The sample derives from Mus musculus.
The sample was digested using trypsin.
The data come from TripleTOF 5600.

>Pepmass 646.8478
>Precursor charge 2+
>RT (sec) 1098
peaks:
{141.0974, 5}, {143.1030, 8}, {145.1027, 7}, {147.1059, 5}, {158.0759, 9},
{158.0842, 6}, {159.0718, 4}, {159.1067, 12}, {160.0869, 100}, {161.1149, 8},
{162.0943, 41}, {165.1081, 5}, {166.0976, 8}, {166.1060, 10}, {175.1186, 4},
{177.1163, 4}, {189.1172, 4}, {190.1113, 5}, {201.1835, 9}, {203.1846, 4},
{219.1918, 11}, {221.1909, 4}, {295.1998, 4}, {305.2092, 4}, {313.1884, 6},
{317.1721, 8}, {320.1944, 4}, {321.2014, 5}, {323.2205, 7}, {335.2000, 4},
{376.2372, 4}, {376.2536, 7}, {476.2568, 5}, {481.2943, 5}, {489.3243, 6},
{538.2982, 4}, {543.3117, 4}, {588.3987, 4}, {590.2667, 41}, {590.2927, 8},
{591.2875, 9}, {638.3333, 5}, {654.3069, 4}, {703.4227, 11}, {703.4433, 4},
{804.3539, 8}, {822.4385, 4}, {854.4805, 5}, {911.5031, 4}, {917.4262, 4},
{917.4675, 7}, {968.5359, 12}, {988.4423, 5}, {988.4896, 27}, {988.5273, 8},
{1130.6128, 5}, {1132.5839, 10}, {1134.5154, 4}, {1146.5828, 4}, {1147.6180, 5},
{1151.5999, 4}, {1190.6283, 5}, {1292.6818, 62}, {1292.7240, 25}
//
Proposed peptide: (itraq8)-ALVDGPC(cam)TR
Est. probability: 90%
PTMs: an iTRAQ 8-plex tag on the N-terminus and carbamidomethylation on C7; Chemical formula: C47[13C]7H93N16[15N]O17S; Calculated monoisotopic mass: 1291.6861 Da; Matched intensity: 25%; Precursor neutral mass: 1291.681 Da
Peak identities:
y1: 175.1186
intact tag: 305.2092
b1: 376.2536
b2: 489.3243
b3: 588.3987
y5: 590.2667
prec-NH3^2+: 638.3333
b4: 703.4227
y7: 804.3539
y8: 917.4675
prec: 1292.6818